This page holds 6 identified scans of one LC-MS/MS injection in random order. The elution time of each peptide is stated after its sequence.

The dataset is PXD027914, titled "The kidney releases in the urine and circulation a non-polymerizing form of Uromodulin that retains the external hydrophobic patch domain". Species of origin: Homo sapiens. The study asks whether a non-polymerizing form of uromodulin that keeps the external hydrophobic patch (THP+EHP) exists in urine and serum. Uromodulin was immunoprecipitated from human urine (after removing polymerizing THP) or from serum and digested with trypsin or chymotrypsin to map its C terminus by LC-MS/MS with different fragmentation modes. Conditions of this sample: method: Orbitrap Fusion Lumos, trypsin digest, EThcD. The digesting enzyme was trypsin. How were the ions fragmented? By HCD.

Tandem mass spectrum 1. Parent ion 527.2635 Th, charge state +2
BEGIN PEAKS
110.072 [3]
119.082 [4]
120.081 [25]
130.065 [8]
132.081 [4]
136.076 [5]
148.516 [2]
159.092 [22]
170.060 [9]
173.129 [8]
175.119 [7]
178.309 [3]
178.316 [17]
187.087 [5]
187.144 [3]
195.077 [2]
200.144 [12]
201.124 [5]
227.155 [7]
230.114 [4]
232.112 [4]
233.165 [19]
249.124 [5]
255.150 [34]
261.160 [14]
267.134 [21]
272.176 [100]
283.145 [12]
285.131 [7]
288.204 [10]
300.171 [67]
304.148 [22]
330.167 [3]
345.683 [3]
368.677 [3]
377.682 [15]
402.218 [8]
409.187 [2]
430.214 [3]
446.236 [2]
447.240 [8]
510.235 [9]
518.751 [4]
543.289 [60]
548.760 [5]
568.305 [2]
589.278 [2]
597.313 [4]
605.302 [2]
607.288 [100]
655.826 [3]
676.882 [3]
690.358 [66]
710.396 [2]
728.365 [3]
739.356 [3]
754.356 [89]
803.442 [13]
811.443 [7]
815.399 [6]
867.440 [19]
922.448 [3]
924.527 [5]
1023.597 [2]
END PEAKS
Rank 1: WLFPTSM[Oxidation]R, confident
Assigned peaks:
BEGIN PEAKS
110.072 [3] <?>
119.082 [4] <?>
120.081 [25] <immonium F>
130.065 [8] <?>
132.081 [4] <?>
136.076 [5] <?>
148.516 [2] <?>
159.092 [22] <immonium W>
170.060 [9] <?>
173.129 [8] <?>
175.119 [7] <y_1>
178.309 [3] <?>
178.316 [17] <?>
187.087 [5] <?>
187.144 [3] <?>
195.077 [2] <?>
200.144 [12] <?>
201.124 [5] <?>
227.155 [7] <?>
230.114 [4] <?>
232.112 [4] <?>
233.165 [19] <internal LF-CO>
249.124 [5] <?>
255.150 [34] <?>
261.160 [14] <internal LF>
267.134 [21] <?>
272.176 [100] <a_2>
283.145 [12] <?>
285.131 [7] <?>
288.204 [10] <?>
300.171 [67] <b_2>
304.148 [22] <y_5(2+)>
330.167 [3] <?>
345.683 [3] <y_6-CH4SO(2+)>
368.677 [3] <y_6-H2O(2+)>
377.682 [15] <y_6(2+)>
402.218 [8] <?>
409.187 [2] <y_3>
430.214 [3] <?>
446.236 [2] <y_4-CH4SO>
447.240 [8] <b_3>
510.235 [9] <y_4>
518.751 [4] <p-NH3(2+)>
543.289 [60] <y_5-CH4SO>
548.760 [5] <?>
568.305 [2] <?>
589.278 [2] <y_5-H2O>
597.313 [4] <?>
605.302 [2] <?>
607.288 [100] <y_5>
655.826 [3] <?>
676.882 [3] <?>
690.358 [66] <y_6-CH4SO>
710.396 [2] <?>
728.365 [3] <?>
739.356 [3] <?>
754.356 [89] <y_6>
803.442 [13] <y_7-CH4SO>
811.443 [7] <?>
815.399 [6] <?>
867.440 [19] <y_7>
922.448 [3] <?>
924.527 [5] <?>
1023.597 [2] <?>
END PEAKS
Looks chimeric with: TQSIEVLTLHGDIR, 3+, precursor 527.96. Ions: b_2 = 230.114, y_2 = 288.204, y_5 = 597.313, y_6 = 710.396, y_7 = 811.443, y_8 = 924.527, y_9 = 1023.597
Eluted at 69.7 min

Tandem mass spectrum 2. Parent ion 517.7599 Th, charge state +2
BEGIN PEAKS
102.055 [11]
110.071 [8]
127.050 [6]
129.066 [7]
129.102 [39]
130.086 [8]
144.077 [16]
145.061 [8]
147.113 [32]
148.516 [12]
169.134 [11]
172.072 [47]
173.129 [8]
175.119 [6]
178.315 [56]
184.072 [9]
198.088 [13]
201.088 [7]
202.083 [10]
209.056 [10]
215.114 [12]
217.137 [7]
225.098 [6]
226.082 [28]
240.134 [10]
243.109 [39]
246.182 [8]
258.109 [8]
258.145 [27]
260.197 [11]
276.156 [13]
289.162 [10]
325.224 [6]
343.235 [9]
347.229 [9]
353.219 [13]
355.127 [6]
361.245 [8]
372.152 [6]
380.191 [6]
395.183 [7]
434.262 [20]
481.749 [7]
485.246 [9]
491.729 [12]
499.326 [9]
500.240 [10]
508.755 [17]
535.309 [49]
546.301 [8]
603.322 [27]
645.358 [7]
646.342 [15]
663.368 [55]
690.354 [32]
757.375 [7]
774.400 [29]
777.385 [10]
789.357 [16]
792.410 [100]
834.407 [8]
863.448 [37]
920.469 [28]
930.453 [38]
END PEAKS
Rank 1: NGAEQTSTVK, confident
Assigned peaks:
BEGIN PEAKS
102.055 [11] <immonium E>
110.071 [8] <?>
127.050 [6] <?>
129.066 [7] <internal GA>
129.102 [39] <y_1-H2O>
130.086 [8] <y_1-NH3>
144.077 [16] <a_2>
145.061 [8] <?>
147.113 [32] <y_1>
148.516 [12] <?>
169.134 [11] <?>
172.072 [47] <b_2>
173.129 [8] <?>
175.119 [6] <?>
178.315 [56] <?>
184.072 [9] <?>
198.088 [13] <?>
201.088 [7] <internal AE>
202.083 [10] <?>
209.056 [10] <?>
215.114 [12] <a_3>
217.137 [7] <?>
225.098 [6] <b_3-H2O>
226.082 [28] <b_3-NH3>
240.134 [10] <?>
243.109 [39] <b_3>
246.182 [8] <y_2>
258.109 [8] <internal EQ>
258.145 [27] <?>
260.197 [11] <?>
276.156 [13] <?>
289.162 [10] <?>
325.224 [6] <?>
343.235 [9] <?>
347.229 [9] <y_3>
353.219 [13] <?>
355.127 [6] <b_4-NH3>
361.245 [8] <?>
372.152 [6] <b_4>
380.191 [6] <?>
395.183 [7] <?>
434.262 [20] <y_4>
481.749 [7] <?>
485.246 [9] <?>
491.729 [12] <?>
499.326 [9] <?>
500.240 [10] <?>
508.755 [17] <p-H2O(2+)>
535.309 [49] <y_5>
546.301 [8] <?>
603.322 [27] <?>
645.358 [7] <y_6-H2O>
646.342 [15] <y_6-NH3>
663.368 [55] <y_6>
690.354 [32] <?>
757.375 [7] <?>
774.400 [29] <y_7-H2O>
777.385 [10] <?>
789.357 [16] <?>
792.410 [100] <y_7>
834.407 [8] <?>
863.448 [37] <y_8>
920.469 [28] <y_9>
930.453 [38] <?>
END PEAKS
Eluted at 4.3 min

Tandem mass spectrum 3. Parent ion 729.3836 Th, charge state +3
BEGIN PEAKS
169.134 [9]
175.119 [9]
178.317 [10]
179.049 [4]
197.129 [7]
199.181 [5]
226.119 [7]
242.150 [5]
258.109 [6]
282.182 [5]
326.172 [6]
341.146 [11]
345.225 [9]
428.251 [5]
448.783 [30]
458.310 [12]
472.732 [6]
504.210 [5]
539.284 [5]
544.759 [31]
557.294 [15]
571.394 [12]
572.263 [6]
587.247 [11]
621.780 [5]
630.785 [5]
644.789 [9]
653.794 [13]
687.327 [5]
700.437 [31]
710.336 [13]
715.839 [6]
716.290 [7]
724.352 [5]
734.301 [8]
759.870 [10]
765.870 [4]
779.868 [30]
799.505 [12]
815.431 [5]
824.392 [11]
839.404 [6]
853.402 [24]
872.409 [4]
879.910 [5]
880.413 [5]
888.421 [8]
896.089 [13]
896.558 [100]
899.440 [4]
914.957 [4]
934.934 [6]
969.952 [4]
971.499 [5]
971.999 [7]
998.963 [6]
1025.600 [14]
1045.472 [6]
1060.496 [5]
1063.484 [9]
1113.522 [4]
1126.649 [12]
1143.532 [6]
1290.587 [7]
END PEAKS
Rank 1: VSIQEPQDYTEPVELLAVR, confident
Assigned peaks:
BEGIN PEAKS
169.134 [9] <internal PV-CO>
175.119 [9] <y_1>
178.317 [10] <?>
179.049 [4] <?>
197.129 [7] <internal PV>
199.181 [5] <?>
226.119 [7] <internal PQ>
242.150 [5] <internal IQ>
258.109 [6] <internal QE>
282.182 [5] <b_3-H2O>
326.172 [6] <internal EPV>
341.146 [11] <internal PQD>
345.225 [9] <y_3>
428.251 [5] <b_4>
448.783 [30] <y_8(2+)>
458.310 [12] <y_4>
472.732 [6] <?>
504.210 [5] <internal PQDY>
539.284 [5] <b_5-H2O>
544.759 [31] <?>
557.294 [15] <b_5>
571.394 [12] <y_5>
572.263 [6] <?>
587.247 [11] <?>
621.780 [5] <?>
630.785 [5] <?>
644.789 [9] <?>
653.794 [13] <?>
687.327 [5] <?>
700.437 [31] <y_6>
710.336 [13] <?>
715.839 [6] <?>
716.290 [7] <?>
724.352 [5] <?>
734.301 [8] <internal PQDYTE>
759.870 [10] <?>
765.870 [4] <?>
779.868 [30] <?>
799.505 [12] <y_7>
815.431 [5] <y_14(2+)>
824.392 [11] <?>
839.404 [6] <?>
853.402 [24] <?>
872.409 [4] <?>
879.910 [5] <?>
880.413 [5] <b_8-NH3>
888.421 [8] <?>
896.089 [13] <?>
896.558 [100] <y_8>
899.440 [4] <?>
914.957 [4] <?>
934.934 [6] <?>
969.952 [4] <?>
971.499 [5] <?>
971.999 [7] <?>
998.963 [6] <?>
1025.600 [14] <y_9>
1045.472 [6] <?>
1060.496 [5] <b_9>
1063.484 [9] <?>
1113.522 [4] <?>
1126.649 [12] <y_10>
1143.532 [6] <b_10-H2O>
1290.587 [7] <b_11>
END PEAKS
Eluted at 125.7 min

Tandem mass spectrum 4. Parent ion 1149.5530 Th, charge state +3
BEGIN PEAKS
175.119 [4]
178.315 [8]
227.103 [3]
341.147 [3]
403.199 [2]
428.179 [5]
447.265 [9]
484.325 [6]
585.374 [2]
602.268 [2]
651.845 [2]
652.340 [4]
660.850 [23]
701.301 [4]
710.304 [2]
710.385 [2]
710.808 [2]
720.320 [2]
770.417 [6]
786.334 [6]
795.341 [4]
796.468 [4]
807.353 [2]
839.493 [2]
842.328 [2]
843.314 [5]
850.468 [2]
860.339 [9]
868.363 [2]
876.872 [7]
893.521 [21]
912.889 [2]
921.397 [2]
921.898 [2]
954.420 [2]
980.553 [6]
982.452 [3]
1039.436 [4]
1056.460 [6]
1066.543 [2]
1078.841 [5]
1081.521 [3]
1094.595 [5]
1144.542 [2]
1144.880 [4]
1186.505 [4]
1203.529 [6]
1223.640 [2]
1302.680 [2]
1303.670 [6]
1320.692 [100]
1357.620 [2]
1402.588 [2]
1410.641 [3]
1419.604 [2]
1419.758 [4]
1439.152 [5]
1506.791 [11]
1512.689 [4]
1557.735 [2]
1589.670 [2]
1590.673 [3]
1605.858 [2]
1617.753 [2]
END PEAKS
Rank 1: VTDSNDNNPVFSESTYAVSVPENSPPNTPVIR, confident
Assigned peaks:
BEGIN PEAKS
175.119 [4] <y_1>
178.315 [8] <?>
227.103 [3] <internal PE>
341.147 [3] <internal PEN>
403.199 [2] <?>
428.179 [5] <internal PENS>
447.265 [9] <y_8(2+)>
484.325 [6] <y_4>
585.374 [2] <y_5>
602.268 [2] <?>
651.845 [2] <y_12-H2O(2+)>
652.340 [4] <y_12-NH3(2+)>
660.850 [23] <y_12(2+)>
701.301 [4] <?>
710.304 [2] <?>
710.385 [2] <y_13(2+)>
710.808 [2] <?>
720.320 [2] <?>
770.417 [6] <?>
786.334 [6] <?>
795.341 [4] <?>
796.468 [4] <y_7>
807.353 [2] <?>
839.493 [2] <?>
842.328 [2] <b_8-H2O>
843.314 [5] <b_8-NH3>
850.468 [2] <?>
860.339 [9] <b_8>
868.363 [2] <?>
876.872 [7] <?>
893.521 [21] <y_8>
912.889 [2] <?>
921.397 [2] <?>
921.898 [2] <?>
954.420 [2] <?>
980.553 [6] <y_9>
982.452 [3] <?>
1039.436 [4] <b_10-NH3>
1056.460 [6] <b_10>
1066.543 [2] <?>
1078.841 [5] <?>
1081.521 [3] <?>
1094.595 [5] <y_10>
1144.542 [2] <?>
1144.880 [4] <?>
1186.505 [4] <b_11-NH3>
1203.529 [6] <b_11>
1223.640 [2] <y_11>
1302.680 [2] <y_12-H2O>
1303.670 [6] <y_12-NH3>
1320.692 [100] <y_12>
1357.620 [2] <?>
1402.588 [2] <b_13-NH3>
1410.641 [3] <?>
1419.604 [2] <b_13>
1419.758 [4] <y_13>
1439.152 [5] <?>
1506.791 [11] <y_14>
1512.689 [4] <?>
1557.735 [2] <y_29-NH3(2+)>
1589.670 [2] <b_15-H2O>
1590.673 [3] <b_15-H2O iso1>
1605.858 [2] <y_15>
1617.753 [2] <?>
END PEAKS
Eluted at 113.9 min

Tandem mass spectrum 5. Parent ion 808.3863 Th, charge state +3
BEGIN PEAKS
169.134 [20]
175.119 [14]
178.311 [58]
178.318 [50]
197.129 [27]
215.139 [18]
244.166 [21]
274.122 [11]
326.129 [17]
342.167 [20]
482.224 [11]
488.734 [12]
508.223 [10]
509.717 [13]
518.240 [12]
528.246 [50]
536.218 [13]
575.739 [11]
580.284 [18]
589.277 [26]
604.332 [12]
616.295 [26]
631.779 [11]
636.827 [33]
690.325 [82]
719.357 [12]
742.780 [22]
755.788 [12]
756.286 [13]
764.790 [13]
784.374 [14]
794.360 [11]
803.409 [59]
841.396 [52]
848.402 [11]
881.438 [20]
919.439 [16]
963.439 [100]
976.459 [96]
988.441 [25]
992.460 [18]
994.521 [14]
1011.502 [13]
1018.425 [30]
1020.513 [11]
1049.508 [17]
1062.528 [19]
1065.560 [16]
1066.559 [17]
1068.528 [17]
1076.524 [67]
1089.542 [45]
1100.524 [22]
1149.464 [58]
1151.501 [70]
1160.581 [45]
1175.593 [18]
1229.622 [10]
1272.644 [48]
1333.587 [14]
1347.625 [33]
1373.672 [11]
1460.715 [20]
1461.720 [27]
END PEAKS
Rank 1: AKESAEPMSGYPVIC[Carbamidomethyl]ITAC[Carbamidomethyl]NPK, confident
Assigned peaks:
BEGIN PEAKS
169.134 [20] <?>
175.119 [14] <?>
178.311 [58] <?>
178.318 [50] <?>
197.129 [27] <?>
215.139 [18] <?>
244.166 [21] <y_2>
274.122 [11] <?>
326.129 [17] <?>
342.167 [20] <?>
482.224 [11] <y_8(2+)>
488.734 [12] <?>
508.223 [10] <?>
509.717 [13] <?>
518.240 [12] <y_4>
528.246 [50] <?>
536.218 [13] <internal PMSGY>
575.739 [11] <?>
580.284 [18] <?>
589.277 [26] <y_5>
604.332 [12] <?>
616.295 [26] <b_6>
631.779 [11] <?>
636.827 [33] <y_11(2+)>
690.325 [82] <y_6>
719.357 [12] <?>
742.780 [22] <?>
755.788 [12] <?>
756.286 [13] <?>
764.790 [13] <?>
784.374 [14] <?>
794.360 [11] <?>
803.409 [59] <y_7>
841.396 [52] <?>
848.402 [11] <?>
881.438 [20] <?>
919.439 [16] <?>
963.439 [100] <y_8>
976.459 [96] <?>
988.441 [25] <b_10>
992.460 [18] <?>
994.521 [14] <?>
1011.502 [13] <?>
1018.425 [30] <?>
1020.513 [11] <?>
1049.508 [17] <?>
1062.528 [19] <?>
1065.560 [16] <?>
1066.559 [17] <?>
1068.528 [17] <?>
1076.524 [67] <y_9>
1089.542 [45] <?>
1100.524 [22] <?>
1149.464 [58] <?>
1151.501 [70] <b_11>
1160.581 [45] <?>
1175.593 [18] <y_10>
1229.622 [10] <?>
1272.644 [48] <y_11>
1333.587 [14] <?>
1347.625 [33] <b_13>
1373.672 [11] <?>
1460.715 [20] <b_14>
1461.720 [27] <b_14 iso1>
END PEAKS
Eluted at 78.8 min

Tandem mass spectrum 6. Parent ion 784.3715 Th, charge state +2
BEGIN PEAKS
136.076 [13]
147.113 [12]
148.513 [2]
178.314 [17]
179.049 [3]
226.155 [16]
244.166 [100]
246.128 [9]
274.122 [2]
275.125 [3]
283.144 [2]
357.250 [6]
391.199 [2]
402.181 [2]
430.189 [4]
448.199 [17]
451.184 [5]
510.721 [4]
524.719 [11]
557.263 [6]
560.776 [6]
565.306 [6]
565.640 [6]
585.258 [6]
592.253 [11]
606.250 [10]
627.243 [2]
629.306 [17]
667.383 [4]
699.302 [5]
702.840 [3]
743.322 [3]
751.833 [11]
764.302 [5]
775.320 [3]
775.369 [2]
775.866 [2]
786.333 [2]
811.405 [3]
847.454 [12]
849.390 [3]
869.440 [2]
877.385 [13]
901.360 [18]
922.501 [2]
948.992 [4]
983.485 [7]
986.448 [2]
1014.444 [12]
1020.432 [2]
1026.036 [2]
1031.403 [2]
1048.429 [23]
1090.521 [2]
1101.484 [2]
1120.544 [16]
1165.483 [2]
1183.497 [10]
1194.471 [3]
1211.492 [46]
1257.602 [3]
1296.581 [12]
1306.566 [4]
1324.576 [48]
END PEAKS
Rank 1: YFHHNSDFYIPK, confident
Assigned peaks:
BEGIN PEAKS
136.076 [13] <immonium Y>
147.113 [12] <y_1>
148.513 [2] <?>
178.314 [17] <?>
179.049 [3] <?>
226.155 [16] <y_2-H2O>
244.166 [100] <y_2>
246.128 [9] <?>
274.122 [2] <?>
275.125 [3] <internal HH>
283.144 [2] <a_2>
357.250 [6] <y_3>
391.199 [2] <?>
402.181 [2] <?>
430.189 [4] <b_3-H2O>
448.199 [17] <b_3>
451.184 [5] <b_7(2+)>
510.721 [4] <?>
524.719 [11] <b_8(2+)>
557.263 [6] <a_4>
560.776 [6] <y_9(2+)>
565.306 [6] <?>
565.640 [6] <?>
585.258 [6] <b_4>
592.253 [11] <?>
606.250 [10] <b_9(2+)>
627.243 [2] <?>
629.306 [17] <y_10(2+)>
667.383 [4] <y_5>
699.302 [5] <b_5>
702.840 [3] <y_11(2+)>
743.322 [3] <?>
751.833 [11] <?>
764.302 [5] <?>
775.320 [3] <?>
775.369 [2] <p-H2O(2+)>
775.866 [2] <p-H2O(2+) iso1>
786.333 [2] <b_6>
811.405 [3] <?>
847.454 [12] <?>
849.390 [3] <?>
869.440 [2] <y_7>
877.385 [13] <?>
901.360 [18] <b_7>
922.501 [2] <?>
948.992 [4] <?>
983.485 [7] <y_8>
986.448 [2] <?>
1014.444 [12] <?>
1020.432 [2] <a_8>
1026.036 [2] <?>
1031.403 [2] <b_8-NH3>
1048.429 [23] <b_8>
1090.521 [2] <?>
1101.484 [2] <?>
1120.544 [16] <y_9>
1165.483 [2] <?>
1183.497 [10] <a_9>
1194.471 [3] <b_9-NH3>
1211.492 [46] <b_9>
1257.602 [3] <y_10>
1296.581 [12] <a_10>
1306.566 [4] <b_10-H2O>
1324.576 [48] <b_10>
END PEAKS
Eluted at 38.8 min